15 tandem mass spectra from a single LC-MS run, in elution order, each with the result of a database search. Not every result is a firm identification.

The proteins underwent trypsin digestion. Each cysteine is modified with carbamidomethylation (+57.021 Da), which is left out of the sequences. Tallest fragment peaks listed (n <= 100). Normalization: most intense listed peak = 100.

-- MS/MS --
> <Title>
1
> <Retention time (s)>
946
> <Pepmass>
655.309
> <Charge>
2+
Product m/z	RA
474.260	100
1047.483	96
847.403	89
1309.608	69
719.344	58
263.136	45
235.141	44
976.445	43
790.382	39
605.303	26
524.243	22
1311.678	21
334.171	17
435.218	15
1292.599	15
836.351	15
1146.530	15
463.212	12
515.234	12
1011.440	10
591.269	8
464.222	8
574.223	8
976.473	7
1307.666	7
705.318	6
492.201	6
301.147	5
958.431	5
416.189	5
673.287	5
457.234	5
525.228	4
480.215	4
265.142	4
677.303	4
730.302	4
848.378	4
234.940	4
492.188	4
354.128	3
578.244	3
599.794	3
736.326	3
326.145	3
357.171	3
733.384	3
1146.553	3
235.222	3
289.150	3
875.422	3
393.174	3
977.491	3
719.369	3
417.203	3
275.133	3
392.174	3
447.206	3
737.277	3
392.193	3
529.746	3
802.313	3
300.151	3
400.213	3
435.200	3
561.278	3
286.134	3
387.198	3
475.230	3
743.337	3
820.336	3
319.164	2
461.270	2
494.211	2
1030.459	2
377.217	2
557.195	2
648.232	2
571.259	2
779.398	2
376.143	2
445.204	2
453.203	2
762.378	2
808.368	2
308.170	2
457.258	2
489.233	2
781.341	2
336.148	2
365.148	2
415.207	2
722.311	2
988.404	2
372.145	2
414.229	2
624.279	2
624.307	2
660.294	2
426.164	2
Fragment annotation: {"a2": 235.141, "b2": 263.136, "internal VAE": 300.151, "b3": 334.171, "internal VAEG": 357.171, "y3": 377.217, "y8-18(2+)": 415.207, "a4": 435.218, "b4-18": 445.204, "y4-17": 457.234, "b4": 463.212, "y4": 474.260, "y9-17(2+)": 480.215, "y10-18(2+)": 515.234, "y10(2+)": 524.243, "b6": 591.269, "y5": 605.303, "b7": 705.318, "y6": 719.344, "y7": 790.382, "b8": 836.351, "y8": 847.403, "y9-18": 958.431, "y9": 976.445, "y10-17": 1030.459, "y10": 1047.483, "y11": 1146.553, "p": 1309.608}
Sequence: YVAEGANMPTTR (prob. 0.99)
PTMs: none
Measured neutral mass: 1308.603 Da

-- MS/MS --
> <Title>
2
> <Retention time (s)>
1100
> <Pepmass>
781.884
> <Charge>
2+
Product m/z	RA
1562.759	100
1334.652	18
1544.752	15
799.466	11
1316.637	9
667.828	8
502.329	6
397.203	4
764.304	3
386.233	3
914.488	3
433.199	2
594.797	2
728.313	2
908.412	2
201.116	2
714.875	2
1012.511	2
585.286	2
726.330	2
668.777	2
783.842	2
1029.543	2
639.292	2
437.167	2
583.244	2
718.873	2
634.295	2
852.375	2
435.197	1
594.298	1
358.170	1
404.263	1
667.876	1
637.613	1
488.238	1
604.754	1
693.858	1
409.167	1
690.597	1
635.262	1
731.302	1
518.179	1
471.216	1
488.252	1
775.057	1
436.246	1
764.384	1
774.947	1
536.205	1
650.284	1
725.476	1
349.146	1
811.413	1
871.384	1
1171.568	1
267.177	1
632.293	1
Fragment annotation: {"b3-18": 358.170, "y3-17": 386.233, "internal PAEV": 397.203, "b4": 433.199, "y4": 502.329, "y11-18(2+)": 585.286, "y11(2+)": 594.298, "y12(2+)": 667.828, "b7": 764.304, "y7": 799.466, "y8": 914.488, "y12-18": 1316.637, "y12": 1334.652, "p": 1562.759}
Sequence: EVFGTDDPAEVQKK (prob. 0.90)
PTMs: none
Measured neutral mass: 1561.753 Da

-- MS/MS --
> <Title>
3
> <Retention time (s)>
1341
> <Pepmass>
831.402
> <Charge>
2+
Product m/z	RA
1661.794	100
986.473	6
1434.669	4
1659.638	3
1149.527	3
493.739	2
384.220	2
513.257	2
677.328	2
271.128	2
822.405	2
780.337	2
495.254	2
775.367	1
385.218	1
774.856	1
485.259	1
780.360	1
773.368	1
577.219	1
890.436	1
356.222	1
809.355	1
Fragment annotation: {"b4": 384.220, "y9(2+)": 493.739, "b5-18": 495.254, "b5": 513.257, "b7": 773.368, "y14(2+)": 774.856, "p-18(2+)": 822.405, "y9": 986.473, "y10": 1149.527, "y13": 1434.669, "p": 1661.794}
Sequence: INGVEYPSSQHGFAR (prob. 0.90)
PTMs: none
Measured neutral mass: 1660.789 Da

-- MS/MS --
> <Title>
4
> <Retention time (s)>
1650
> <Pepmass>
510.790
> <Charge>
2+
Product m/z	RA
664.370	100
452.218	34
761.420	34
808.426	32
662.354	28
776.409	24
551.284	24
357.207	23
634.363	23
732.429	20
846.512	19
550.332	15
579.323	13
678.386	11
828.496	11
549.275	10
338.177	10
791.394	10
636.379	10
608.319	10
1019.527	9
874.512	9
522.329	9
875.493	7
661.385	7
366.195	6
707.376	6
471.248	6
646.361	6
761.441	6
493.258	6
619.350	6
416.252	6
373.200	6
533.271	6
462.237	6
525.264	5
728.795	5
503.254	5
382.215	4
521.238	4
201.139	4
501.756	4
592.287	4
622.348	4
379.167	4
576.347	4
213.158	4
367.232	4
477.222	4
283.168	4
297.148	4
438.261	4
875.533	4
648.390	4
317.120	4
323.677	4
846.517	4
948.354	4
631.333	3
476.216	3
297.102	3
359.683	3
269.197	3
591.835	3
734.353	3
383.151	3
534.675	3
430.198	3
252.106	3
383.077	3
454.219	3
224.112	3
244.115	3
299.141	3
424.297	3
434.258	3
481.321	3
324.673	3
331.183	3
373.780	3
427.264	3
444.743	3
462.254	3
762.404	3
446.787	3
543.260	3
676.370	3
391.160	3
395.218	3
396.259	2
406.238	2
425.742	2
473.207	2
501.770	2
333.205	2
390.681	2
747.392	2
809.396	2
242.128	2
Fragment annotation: {"b2": 213.158, "internal TVH": 338.177, "y3": 357.207, "y4-17": 454.219, "y4": 471.248, "b5": 550.332, "y5": 608.319, "a6": 636.379, "b6-18": 646.361, "b6": 664.370, "y6": 707.376, "b7": 761.441, "y7-17": 791.394, "y7": 808.426, "a8": 846.512, "b8": 874.512}
Sequence: LVTVHNPIQ (prob. 0.99)
PTMs: none
Measured neutral mass: 1019.565 Da

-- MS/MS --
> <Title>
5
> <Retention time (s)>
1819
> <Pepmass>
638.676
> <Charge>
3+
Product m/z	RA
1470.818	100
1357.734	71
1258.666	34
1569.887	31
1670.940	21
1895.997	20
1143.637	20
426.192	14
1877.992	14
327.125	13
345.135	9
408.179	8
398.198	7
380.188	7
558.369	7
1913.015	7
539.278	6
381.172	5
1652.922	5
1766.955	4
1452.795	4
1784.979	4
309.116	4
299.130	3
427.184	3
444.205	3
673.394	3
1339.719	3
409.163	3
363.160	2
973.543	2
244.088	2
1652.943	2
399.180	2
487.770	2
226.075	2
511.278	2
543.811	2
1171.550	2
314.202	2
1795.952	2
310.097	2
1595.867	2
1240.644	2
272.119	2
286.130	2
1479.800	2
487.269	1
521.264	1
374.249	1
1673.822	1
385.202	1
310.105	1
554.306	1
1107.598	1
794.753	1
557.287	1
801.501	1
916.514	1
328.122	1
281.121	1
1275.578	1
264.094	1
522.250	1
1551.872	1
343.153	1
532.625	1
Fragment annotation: {"b2": 244.088, "internal TVI": 314.202, "b3-18": 327.125, "b3": 345.135, "y3": 374.249, "b4-18": 426.192, "b4-17": 427.184, "b4": 444.205, "y9(2+)": 487.269, "b5-18": 539.278, "y10(2+)": 543.811, "b5": 557.287, "y5": 558.369, "y6": 673.394, "y8": 916.514, "y9": 973.543, "y11": 1143.637, "y12-18": 1240.644, "y12": 1258.666, "y13-18": 1339.719, "y13": 1357.734, "y14-18": 1452.795, "y14": 1470.818, "y15-18": 1551.872, "y15": 1569.887, "y16-18": 1652.922, "y16": 1670.940, "y17-18": 1766.955, "y17": 1784.979}
Sequence: ENTVIVDGLGDKDAIAKR (prob. 0.99)
PTMs: none
Measured neutral mass: 1913.006 Da

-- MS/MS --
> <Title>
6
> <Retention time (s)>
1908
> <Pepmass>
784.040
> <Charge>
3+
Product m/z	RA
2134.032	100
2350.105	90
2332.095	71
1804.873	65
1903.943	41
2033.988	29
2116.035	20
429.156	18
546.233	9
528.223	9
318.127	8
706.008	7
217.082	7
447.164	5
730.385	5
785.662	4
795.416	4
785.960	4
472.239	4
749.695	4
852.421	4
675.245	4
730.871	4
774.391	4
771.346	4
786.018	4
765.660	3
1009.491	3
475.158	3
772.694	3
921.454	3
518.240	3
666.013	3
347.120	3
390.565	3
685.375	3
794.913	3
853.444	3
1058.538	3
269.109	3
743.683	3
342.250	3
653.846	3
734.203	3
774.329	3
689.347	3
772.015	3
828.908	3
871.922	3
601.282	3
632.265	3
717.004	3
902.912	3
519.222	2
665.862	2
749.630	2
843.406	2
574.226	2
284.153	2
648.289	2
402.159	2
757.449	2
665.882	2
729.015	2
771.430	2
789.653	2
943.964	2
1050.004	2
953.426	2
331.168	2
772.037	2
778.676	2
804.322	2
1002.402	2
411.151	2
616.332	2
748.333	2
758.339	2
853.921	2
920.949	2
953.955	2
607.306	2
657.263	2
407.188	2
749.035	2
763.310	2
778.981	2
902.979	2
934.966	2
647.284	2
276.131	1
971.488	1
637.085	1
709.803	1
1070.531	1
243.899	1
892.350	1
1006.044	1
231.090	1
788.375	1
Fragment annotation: {"b2": 217.082, "b3": 318.127, "b4-18": 429.156, "b4": 447.164, "a5": 518.240, "b5-18": 528.223, "b5": 546.233, "y10(2+)": 616.332, "b6": 647.284, "y11(2+)": 665.862, "y12(2+)": 730.385, "y6-18": 771.430, "y13(2+)": 794.913, "y13(2+) iso1": 795.416, "y14-18(2+)": 843.406, "y14(2+)": 852.421, "y16-17(2+)": 943.964, "b9-18": 1002.402, "y15": 1804.873, "y16": 1903.943, "y18-18": 2116.035, "y18": 2134.032, "p": 2350.105}
Sequence: SETEVTDEEVEAEIKKEQEK (prob. 0.90)
PTMs: none
Measured neutral mass: 2349.098 Da

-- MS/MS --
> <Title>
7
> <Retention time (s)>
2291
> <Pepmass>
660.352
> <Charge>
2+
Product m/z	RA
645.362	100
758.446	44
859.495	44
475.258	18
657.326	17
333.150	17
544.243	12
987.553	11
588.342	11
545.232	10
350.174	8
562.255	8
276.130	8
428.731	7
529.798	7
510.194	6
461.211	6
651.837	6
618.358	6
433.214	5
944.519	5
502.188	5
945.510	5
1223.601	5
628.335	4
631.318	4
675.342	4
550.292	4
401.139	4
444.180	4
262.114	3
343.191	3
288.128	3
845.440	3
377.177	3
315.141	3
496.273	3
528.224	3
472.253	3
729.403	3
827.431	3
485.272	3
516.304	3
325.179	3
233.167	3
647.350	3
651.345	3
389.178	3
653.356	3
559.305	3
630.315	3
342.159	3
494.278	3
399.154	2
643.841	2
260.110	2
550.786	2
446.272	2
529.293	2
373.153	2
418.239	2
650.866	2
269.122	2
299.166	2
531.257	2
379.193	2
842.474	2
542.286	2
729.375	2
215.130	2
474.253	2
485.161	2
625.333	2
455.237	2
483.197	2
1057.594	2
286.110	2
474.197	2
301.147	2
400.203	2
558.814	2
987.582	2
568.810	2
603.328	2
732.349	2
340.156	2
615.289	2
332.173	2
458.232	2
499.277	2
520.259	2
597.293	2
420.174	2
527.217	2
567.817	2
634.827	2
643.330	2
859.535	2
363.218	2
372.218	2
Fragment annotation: {"internal FQ": 276.130, "internal SAAA": 301.147, "b3-18": 315.141, "b3": 333.150, "internal FQT": 377.177, "a4": 433.214, "b4-17": 444.180, "y5-17": 458.232, "b4": 461.211, "y5": 475.258, "y10-18(2+)": 485.272, "y10(2+)": 494.278, "b5-18": 544.243, "b5-17": 545.232, "y11-18(2+)": 558.814, "y11-17(2+)": 559.305, "b5": 562.255, "y11(2+)": 567.817, "y6": 588.342, "y7-17": 628.335, "y7": 645.362, "a6": 647.350, "p-18(2+)": 651.345, "p-17(2+)": 651.837, "b6-18": 657.326, "b6": 675.342, "y8": 758.446, "b8-18": 827.431, "y9-17": 842.474, "b8": 845.440, "y9": 859.495, "y10": 987.553}
Sequence: ANFQTIGLSAAAR (prob. 0.99)
PTMs: none
Protein: Intestinal-type alkaline phosphatase (ALPI, P09923)
Protein positions: 124-136
Measured neutral mass: 1318.689 Da

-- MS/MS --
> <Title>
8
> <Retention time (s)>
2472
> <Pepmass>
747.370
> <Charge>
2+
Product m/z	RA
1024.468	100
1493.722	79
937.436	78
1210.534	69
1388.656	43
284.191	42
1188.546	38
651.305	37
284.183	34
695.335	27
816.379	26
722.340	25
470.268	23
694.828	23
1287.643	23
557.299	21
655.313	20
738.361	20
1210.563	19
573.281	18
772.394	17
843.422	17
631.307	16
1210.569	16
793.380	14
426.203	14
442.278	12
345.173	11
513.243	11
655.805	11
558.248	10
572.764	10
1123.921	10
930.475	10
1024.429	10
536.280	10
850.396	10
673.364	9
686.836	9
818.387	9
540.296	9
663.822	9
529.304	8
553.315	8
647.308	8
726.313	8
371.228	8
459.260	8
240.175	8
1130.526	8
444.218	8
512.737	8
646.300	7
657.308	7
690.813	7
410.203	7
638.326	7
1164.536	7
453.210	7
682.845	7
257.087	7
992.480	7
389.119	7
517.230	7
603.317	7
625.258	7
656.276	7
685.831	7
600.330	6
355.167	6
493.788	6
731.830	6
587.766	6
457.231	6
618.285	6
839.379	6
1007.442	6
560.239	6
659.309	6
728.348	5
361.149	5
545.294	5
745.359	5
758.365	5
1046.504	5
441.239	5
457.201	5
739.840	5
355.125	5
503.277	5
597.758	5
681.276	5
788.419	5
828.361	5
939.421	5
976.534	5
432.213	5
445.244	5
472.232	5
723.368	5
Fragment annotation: {"b3": 284.191, "internal WSS": 361.149, "a4": 442.278, "internal AVWS": 444.218, "b4": 470.268, "y10(2+)": 512.737, "y4": 536.280, "b5": 557.299, "y12-18(2+)": 646.300, "y5": 651.305, "y12(2+)": 655.313, "y13(2+)": 690.813, "y6": 722.340, "p-18(2+)": 738.361, "b8": 772.394, "y7": 793.380, "b9": 843.422, "y8": 850.396, "y9": 937.436, "y10-17": 1007.442, "y10": 1024.468, "y11": 1210.563, "p": 1493.722}
Sequence: LAVWSSGAADNFQK (prob. 0.99)
PTMs: none
Measured neutral mass: 1492.725 Da

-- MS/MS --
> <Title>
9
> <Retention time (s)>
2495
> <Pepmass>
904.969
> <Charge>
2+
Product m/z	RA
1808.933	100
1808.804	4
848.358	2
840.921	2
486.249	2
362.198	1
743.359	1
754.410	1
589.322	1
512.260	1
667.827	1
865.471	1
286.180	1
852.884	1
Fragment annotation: {"y4": 362.198, "b4": 486.249, "y6": 589.322, "b12(2+)": 667.827, "y16(2+)": 840.921, "y8": 865.471}
Sequence: KIEDNSGLSIYNLGTGK (prob. 0.45); else KLEDNSGLSIYNLGTGK (prob. 0.45)
Measured neutral mass: 1807.923 Da

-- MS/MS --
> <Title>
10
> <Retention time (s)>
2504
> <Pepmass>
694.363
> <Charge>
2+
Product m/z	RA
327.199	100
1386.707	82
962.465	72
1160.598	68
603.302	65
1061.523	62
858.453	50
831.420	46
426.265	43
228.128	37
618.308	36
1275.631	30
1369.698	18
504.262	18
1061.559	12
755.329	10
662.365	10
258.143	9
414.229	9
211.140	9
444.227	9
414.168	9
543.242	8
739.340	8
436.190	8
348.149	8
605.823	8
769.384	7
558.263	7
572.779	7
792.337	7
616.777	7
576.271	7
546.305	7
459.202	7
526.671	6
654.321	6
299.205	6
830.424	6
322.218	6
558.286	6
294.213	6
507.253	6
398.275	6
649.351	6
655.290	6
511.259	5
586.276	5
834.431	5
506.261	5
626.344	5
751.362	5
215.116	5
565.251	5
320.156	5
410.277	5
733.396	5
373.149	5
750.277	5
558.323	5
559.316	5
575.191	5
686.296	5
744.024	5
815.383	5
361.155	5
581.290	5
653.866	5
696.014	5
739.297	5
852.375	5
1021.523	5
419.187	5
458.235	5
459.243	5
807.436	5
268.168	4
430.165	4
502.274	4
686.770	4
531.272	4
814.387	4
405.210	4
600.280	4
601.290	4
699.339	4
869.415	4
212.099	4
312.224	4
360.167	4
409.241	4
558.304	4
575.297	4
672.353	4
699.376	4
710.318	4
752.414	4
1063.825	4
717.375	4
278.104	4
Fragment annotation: {"y2-18": 258.143, "a3": 299.205, "b3": 327.199, "a4": 398.275, "b4-17": 409.241, "b4": 426.265, "internal VVMN": 444.227, "internal MNVN": 459.202, "y4": 504.262, "y9(2+)": 531.272, "y5-17": 601.290, "y5": 618.308, "b6-17": 654.321, "y6-18": 699.376, "y6": 717.375, "b7-18": 752.414, "y7-17": 814.387, "y7": 831.420, "y8": 962.465, "y9": 1061.523, "y10": 1160.598}
Sequence: NIVVMNVNEVEK (prob. 0.50); else NLVVMNVNEVEK (prob. 0.50)
Measured neutral mass: 1386.711 Da

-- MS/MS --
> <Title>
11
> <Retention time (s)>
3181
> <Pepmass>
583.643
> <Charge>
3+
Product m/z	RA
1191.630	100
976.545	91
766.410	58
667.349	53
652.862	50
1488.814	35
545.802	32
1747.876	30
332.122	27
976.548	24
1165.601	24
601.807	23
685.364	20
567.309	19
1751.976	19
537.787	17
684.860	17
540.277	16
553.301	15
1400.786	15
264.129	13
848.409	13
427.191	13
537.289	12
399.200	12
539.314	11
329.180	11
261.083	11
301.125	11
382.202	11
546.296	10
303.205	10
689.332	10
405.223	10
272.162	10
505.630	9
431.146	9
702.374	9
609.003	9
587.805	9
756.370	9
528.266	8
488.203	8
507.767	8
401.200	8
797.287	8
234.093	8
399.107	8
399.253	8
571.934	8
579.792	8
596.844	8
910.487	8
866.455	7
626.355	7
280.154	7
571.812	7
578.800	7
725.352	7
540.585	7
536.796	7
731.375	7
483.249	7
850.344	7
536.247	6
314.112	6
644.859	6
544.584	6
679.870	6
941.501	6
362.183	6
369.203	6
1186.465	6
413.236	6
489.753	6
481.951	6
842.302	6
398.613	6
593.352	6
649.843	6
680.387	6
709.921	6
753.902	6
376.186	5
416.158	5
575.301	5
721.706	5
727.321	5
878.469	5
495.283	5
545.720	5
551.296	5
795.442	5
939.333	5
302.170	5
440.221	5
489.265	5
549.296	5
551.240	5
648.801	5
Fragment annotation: {"b2": 261.083, "y2": 303.205, "b3-18": 314.112, "internal ITN": 329.180, "b3": 332.122, "internal ALIT": 399.253, "b4-18": 427.191, "y9-18(2+)": 536.796, "y9-17(2+)": 537.289, "b5-18": 540.277, "y9(2+)": 545.802, "y4": 553.301, "y10-17(2+)": 587.805, "y11(2+)": 652.862, "y5": 667.349, "y6": 766.410, "y8": 976.548, "y10": 1191.630, "y12-17": 1400.786, "y13": 1488.814}
Sequence: EMALITNPIVNSYKR (prob. 0.98)
PTMs: none
Measured neutral mass: 1747.907 Da

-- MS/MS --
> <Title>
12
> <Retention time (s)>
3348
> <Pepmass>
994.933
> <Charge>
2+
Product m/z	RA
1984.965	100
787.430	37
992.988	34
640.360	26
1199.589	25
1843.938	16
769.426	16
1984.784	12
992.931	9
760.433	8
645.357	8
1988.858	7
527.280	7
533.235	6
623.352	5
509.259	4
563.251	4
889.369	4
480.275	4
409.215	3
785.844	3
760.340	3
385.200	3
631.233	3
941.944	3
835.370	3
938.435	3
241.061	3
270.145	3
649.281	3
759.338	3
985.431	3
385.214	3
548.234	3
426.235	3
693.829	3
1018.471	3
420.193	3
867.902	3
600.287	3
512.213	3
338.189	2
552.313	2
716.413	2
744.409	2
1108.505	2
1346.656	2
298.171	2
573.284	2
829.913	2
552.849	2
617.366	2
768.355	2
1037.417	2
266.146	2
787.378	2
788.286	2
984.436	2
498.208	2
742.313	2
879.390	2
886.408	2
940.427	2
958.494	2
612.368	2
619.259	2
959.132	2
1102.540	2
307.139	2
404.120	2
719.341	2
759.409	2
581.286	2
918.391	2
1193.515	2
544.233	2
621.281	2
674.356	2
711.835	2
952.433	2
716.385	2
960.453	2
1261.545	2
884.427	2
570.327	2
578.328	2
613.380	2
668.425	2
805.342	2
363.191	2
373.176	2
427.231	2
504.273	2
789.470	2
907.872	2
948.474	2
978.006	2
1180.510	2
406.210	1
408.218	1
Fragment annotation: {"y2": 307.139, "y4": 533.235, "b5": 548.234, "b6": 649.281, "y6-17": 742.313, "y6": 759.338, "y13(2+)": 785.844, "y14(2+)": 835.370, "b9": 952.433, "y8": 1037.417, "y10": 1193.515, "p": 1988.858}
Sequence: SMTVETFGVDYPEPEKC (prob. 0.90)
PTMs: only the fixed ones
Measured neutral mass: 1987.851 Da
Probable second peptide in the scan: AAPSVTLFPPSSEELQANK, charge 2, m/z 993.51; its peaks: b5 426.235, b6 527.280, b7 640.360, b8 787.430, y11 1199.589, y12 1346.656, y17 1843.938

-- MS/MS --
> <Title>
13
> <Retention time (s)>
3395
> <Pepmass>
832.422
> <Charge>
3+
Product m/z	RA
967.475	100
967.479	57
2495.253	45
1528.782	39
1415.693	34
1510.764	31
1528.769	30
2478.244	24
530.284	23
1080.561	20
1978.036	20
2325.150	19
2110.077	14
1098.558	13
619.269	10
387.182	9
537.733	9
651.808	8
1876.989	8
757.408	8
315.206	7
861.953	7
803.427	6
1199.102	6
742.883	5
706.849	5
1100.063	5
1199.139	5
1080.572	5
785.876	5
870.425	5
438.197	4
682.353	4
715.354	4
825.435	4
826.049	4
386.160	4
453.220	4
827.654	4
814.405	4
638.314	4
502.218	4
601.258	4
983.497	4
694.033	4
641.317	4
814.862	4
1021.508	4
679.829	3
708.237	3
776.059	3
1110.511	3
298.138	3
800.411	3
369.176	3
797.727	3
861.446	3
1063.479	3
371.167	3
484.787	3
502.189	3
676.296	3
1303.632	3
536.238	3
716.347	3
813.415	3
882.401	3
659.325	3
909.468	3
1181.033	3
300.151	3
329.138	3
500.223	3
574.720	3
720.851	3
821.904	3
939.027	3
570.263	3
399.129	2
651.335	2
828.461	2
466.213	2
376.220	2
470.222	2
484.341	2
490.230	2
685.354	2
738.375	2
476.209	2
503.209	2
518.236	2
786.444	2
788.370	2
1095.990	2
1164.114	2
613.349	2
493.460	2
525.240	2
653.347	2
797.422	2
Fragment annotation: {"b3": 300.151, "b4-18": 369.176, "y3": 376.220, "b4": 387.182, "internal PNPE": 438.197, "a5": 490.230, "b5-18": 500.223, "b5": 518.236, "y5": 530.284, "b6-18": 601.258, "b6": 619.269, "y6-18": 641.317, "b12(2+)": 651.808, "y6": 659.325, "b7": 676.296, "y7-18": 738.375, "b15(2+)": 813.415, "b16-18(2+)": 861.446, "y8": 870.425, "y9": 967.479, "b18(2+)": 983.497, "y10": 1080.572, "y20(2+)": 1098.558, "b13": 1415.693, "b14-18": 1510.764, "b14": 1528.782, "y17": 1876.989, "y18": 1978.036, "y21": 2325.150, "p": 2495.253}
Sequence: VAESMTGVVQHYIIPNPEPGTQK (prob. 0.99)
PTMs: none
Measured neutral mass: 2494.244 Da

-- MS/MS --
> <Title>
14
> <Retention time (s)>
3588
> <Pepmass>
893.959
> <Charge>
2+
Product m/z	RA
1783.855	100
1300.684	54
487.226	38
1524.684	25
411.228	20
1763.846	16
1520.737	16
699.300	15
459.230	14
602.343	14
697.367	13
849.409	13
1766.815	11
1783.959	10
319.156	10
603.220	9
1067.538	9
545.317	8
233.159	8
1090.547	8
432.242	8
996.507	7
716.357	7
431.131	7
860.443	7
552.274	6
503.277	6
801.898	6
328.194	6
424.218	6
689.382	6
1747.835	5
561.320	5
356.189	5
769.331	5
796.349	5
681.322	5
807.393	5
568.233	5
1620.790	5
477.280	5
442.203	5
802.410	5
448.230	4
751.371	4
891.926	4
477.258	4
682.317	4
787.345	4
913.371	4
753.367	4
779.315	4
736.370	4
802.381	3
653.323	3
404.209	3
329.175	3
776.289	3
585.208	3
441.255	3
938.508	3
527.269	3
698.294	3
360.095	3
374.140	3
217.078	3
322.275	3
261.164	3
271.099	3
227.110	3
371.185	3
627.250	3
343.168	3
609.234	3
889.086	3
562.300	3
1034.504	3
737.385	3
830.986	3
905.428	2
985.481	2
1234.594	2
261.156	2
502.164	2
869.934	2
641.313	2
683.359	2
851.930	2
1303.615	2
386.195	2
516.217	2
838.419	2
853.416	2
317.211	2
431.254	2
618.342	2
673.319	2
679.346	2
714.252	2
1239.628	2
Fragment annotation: {"a5": 328.194, "b5": 356.189, "b6": 487.226, "y6": 618.342, "y7": 689.382, "b8": 697.367, "y14(2+)": 716.357, "b9-18": 736.370, "y17(2+)": 801.898, "y8": 849.409, "b11": 938.508, "y11": 1090.547, "y13": 1300.684}
Sequence: ALGGGMPIGAICATAEVAK (prob. 0.90)
PTMs: only the fixed ones
Measured neutral mass: 1785.903 Da
Probable second peptide in the scan: IFYQEDCNLGLLDGK, charge 2, m/z 892.92; its peaks: b2 261.156, b3 424.218, y4 432.242, b4 552.274, y6 602.343, b5 681.322, b6 796.349, y13 1524.684

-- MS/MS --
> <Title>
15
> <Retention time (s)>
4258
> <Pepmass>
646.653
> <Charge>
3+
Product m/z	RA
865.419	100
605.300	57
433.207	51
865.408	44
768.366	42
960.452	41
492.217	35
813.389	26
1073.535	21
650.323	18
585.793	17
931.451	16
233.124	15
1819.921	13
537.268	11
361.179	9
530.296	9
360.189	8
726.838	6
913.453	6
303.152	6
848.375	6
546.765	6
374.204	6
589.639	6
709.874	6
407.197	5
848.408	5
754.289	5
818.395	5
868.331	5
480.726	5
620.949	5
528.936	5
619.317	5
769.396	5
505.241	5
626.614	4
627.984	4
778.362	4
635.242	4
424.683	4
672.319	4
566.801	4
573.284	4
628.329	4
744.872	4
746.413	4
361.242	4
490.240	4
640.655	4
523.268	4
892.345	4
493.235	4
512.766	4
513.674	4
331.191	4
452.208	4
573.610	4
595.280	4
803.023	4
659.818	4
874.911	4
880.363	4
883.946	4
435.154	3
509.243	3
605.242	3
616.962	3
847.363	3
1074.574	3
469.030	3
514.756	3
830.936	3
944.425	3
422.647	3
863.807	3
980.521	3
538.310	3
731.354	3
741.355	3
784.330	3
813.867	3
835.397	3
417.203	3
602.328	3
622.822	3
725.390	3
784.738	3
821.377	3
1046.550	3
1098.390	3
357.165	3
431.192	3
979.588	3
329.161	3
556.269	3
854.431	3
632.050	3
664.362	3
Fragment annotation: {"y5(2+)": 303.152, "y3": 361.179, "internal LPY": 374.204, "b7(2+)": 407.197, "internal LMGE": 431.192, "y7(2+)": 433.207, "b8(2+)": 480.726, "y4": 492.217, "internal PYLM": 505.241, "b9(2+)": 537.268, "b10(2+)": 585.793, "y5": 605.300, "p-18(3+)": 640.655, "b6": 650.323, "y6": 768.366, "b7": 813.389, "y7-17": 848.408, "y7": 865.419, "b8": 960.452, "b9": 1073.535}
Sequence: LGENHVYFLPYLMGER (prob. 0.99)
PTMs: none
Measured neutral mass: 1936.937 Da